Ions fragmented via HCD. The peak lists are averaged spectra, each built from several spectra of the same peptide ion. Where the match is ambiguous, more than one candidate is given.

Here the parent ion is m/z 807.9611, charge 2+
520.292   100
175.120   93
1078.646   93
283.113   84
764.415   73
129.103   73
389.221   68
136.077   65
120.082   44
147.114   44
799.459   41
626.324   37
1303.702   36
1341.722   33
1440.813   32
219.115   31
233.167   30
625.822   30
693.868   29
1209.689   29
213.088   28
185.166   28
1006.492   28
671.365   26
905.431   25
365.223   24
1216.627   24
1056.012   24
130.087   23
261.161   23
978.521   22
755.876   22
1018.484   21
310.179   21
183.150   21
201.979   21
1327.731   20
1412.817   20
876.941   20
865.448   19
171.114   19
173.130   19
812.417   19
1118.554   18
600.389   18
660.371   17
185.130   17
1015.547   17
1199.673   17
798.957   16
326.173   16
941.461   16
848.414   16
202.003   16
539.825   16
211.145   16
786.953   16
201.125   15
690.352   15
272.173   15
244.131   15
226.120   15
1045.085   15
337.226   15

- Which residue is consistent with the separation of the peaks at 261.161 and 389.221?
  Spacing 128.060 -> glutamine (Q), residue mass 128.059.

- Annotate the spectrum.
  175.120 -> y1 +R | 600.389 -> y5 | 365.223 -> y6^2+ +E | 261.161 -> b2 +LF | 389.221 -> b3 +Q | 1015.547 -> b8 | 1199.673 -> b10 +LA | 1327.731 -> b11 +Q | 1440.813 -> b12 +L | 1078.646 -> y9-17 | 539.825 -> y9-17^2+ | 1209.689 -> y10-17 | 233.167 -> a2 | 1412.817 -> a12 | 798.957 -> precursor-18^2+ | 799.459 -> precursor-17^2+ | 120.082 -> imm(F)

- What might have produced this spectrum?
  LFQMPIRELAQLR
Probability: 99%